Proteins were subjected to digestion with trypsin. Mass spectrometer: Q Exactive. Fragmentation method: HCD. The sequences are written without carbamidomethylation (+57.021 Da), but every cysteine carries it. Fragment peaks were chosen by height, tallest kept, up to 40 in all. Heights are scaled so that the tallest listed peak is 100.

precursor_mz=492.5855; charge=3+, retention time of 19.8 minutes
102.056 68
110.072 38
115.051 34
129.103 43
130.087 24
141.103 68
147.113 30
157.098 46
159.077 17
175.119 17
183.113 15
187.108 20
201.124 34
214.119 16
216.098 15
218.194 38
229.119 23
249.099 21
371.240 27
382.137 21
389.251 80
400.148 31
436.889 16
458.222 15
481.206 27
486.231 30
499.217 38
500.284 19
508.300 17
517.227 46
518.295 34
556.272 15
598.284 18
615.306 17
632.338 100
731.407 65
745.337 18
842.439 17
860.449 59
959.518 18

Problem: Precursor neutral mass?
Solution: 1474.735 Da [(m/z − 1.00728) × 3].

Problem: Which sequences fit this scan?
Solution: VGGTSDVEVNEK[+114.0429]K, very strong, 99%

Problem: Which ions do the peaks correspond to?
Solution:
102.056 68 immonium E
110.072 38 unknown
115.051 34 int GG
129.103 43 a(2)
130.087 24 y(1)-17
141.103 68 unknown
147.113 30 y(1)
157.098 46 b(2)
159.077 17 int GT
175.119 17 unknown
183.113 15 unknown
187.108 20 unknown
201.124 34 int VE-28
214.119 16 b(3)
216.098 15 int GGT
218.194 38 unknown
229.119 23 int VE
249.099 21 unknown
371.240 27 y(2)-18
382.137 21 unknown
389.251 80 y(2)
400.148 31 unknown
436.889 16 unknown
458.222 15 unknown
481.206 27 unknown
486.231 30 int NEK[+114.0429]
499.217 38 b(6)-18
500.284 19 y(3)-18
508.300 17 unknown
517.227 46 b(6)
518.295 34 y(3)
556.272 15 unknown
598.284 18 b(7)-18
615.306 17 y(4)-17
632.338 100 y(4)
731.407 65 y(5)
745.337 18 b(8)
842.439 17 y(6)-18
860.449 59 y(6)
959.518 18 y(7)

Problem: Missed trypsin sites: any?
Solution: No.

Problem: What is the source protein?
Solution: 60 kDa heat shock protein, mitochondrial (HSPD1, P10809), residues 406 to 418.